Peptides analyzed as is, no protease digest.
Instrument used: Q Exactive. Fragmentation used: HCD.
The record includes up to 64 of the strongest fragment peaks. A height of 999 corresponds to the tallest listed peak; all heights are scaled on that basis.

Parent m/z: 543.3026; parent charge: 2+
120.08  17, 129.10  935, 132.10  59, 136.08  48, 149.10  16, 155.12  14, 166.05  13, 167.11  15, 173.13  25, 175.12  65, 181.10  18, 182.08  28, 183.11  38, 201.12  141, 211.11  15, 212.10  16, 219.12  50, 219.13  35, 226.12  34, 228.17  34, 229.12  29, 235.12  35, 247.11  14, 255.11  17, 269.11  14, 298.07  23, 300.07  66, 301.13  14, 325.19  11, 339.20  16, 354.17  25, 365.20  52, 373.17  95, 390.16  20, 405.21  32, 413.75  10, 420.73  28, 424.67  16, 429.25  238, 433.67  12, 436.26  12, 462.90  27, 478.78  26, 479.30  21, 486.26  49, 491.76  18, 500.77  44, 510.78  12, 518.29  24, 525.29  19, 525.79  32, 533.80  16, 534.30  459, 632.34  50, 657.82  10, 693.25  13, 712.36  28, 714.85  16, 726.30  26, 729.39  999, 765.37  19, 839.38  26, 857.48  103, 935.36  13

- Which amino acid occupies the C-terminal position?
  Residue: arginine (R).

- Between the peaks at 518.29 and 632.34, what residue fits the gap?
  A gap of 114.05 fits asparagine (N), residue mass 114.04.

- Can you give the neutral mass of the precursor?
  1084.591 Da, from (m/z − 1.00728) × 2.

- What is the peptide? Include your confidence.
  EVKPNLTER, 99%

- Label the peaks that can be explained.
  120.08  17 unknown, 129.10  935 unknown, 132.10  59 unknown, 136.08  48 unknown, 149.10  16 unknown, 155.12  14 unknown, 166.05  13 unknown, 167.11  15 unknown, 173.13  25 unknown, 175.12  65 y1+, 181.10  18 unknown, 182.08  28 unknown, 183.11  38 unknown, 201.12  141 a2+, 211.11  15 b2-H2O+, 212.10  16 int(PN), 219.12  50 unknown, 219.13  35 unknown, 226.12  34 unknown, 228.17  34 int(VK), 229.12  29 b2+, 235.12  35 unknown, 247.11  14 unknown, 255.11  17 unknown, 269.11  14 unknown, 298.07  23 unknown, 300.07  66 unknown, 301.13  14 unknown, 325.19  11 int(PNL), 339.20  16 b3-H2O+, 354.17  25 unknown, 365.20  52 y6++, 373.17  95 unknown, 390.16  20 unknown, 405.21  32 y3+, 413.75  10 unknown, 420.73  28 y7-NH3++, 424.67  16 unknown, 429.25  238 y7++, 433.67  12 unknown, 436.26  12 b4-H2O+, 462.90  27 unknown, 478.78  26 y8++, 479.30  21 unknown, 486.26  49 unknown, 491.76  18 unknown, 500.77  44 unknown, 510.78  12 unknown, 518.29  24 y4+, 525.29  19 unknown, 525.79  32 unknown, 533.80  16 unknown, 534.30  459 p-H2O++, 632.34  50 y5+, 657.82  10 unknown, 693.25  13 unknown, 712.36  28 y6-NH3+, 714.85  16 unknown, 726.30  26 unknown, 729.39  999 y6+, 765.37  19 unknown, 839.38  26 unknown, 857.48  103 y7+, 935.36  13 unknown

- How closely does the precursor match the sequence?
  Since the calculated m/z is 543.3011, the error works out to +2.7 ppm.

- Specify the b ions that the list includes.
  b2.